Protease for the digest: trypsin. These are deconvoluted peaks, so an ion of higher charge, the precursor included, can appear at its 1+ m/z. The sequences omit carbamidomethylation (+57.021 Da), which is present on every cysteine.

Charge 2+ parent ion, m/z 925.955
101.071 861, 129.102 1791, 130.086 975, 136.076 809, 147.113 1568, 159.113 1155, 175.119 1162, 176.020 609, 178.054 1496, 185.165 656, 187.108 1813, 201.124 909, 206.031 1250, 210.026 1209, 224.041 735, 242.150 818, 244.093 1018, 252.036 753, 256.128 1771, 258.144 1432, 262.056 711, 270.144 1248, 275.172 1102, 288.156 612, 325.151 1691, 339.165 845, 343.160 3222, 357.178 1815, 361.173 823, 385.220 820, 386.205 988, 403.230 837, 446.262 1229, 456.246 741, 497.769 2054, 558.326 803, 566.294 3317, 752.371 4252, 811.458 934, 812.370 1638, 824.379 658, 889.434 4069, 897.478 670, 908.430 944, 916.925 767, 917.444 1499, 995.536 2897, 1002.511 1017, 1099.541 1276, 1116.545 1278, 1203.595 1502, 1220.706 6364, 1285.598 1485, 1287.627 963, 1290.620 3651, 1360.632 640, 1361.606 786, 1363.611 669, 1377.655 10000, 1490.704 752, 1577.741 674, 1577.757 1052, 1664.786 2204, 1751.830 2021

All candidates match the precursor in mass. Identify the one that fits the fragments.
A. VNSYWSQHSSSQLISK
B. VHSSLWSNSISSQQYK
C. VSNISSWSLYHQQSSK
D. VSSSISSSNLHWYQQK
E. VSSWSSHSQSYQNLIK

VSSSISSSNLHWYQQK (D). Ion types: b and y; matched: 2 for A, 4 for B, 4 for C, 18 for D and 5 for E.

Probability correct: 0.99
Matched peaks:
ion	m/z
y11	1377.655
y5	752.371
y6	889.434
y10	1290.620
y4	566.294
b4-18	343.160
y14	1664.786
y15	1751.830
b2	187.108
y1-18	129.102
b3-18	256.128
y1	147.113
y9	1203.595
precursor-17(2+)	917.444
b12	1285.598
y2-17	258.144
y8	1116.545
b11	1099.541
int SSI-18	270.144
a2	159.113
y2	275.172
y13	1577.757
y7	1002.511
y3-17	386.205
y1-17	130.086
int SI	201.124
imm Q	101.071
y3	403.230
b4	361.173
y3-18	385.220
imm Y	136.076
b5-18	456.246
y14-17(2+)	824.379
y11-17	1360.632
int SSI	288.156